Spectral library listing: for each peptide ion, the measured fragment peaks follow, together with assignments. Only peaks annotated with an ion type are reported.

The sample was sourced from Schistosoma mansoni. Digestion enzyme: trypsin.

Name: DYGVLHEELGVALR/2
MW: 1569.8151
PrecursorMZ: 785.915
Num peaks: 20
110.071 26 immonium H
136.076 22 immonium Y
175.119 28 y1
239.114 5 internal HE-CO
251.102 27 a2
251.149 10 internal LH
267.108 8 internal HE
279.097 24 b2
288.203 5 y2
336.118 51 b3
407.192 10 a4
435.187 10 b4
509.236 5 internal LHEE
515.329 13 y5
628.414 17 y6
757.458 30 y7
868.490 8 y8-H2O
886.497 57 y8
1023.560 100 y9
1136.644 44 y10
Est. probability: 0.99

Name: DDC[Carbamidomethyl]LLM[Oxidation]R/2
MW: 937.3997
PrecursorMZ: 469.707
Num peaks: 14
86.097 100 immonium L/I
88.040 25 a1
133.043 30 immonium C(cam)
175.119 27 y1
203.066 10 a2
231.062 10 b2
258.156 11 y2-CH4SO
322.155 13 y2
371.240 38 y3-CH4SO
391.091 14 b3
435.239 39 y3
484.325 40 y4-CH4SO
548.322 22 y4
644.355 31 y5-CH4SO
Est. probability: 0.99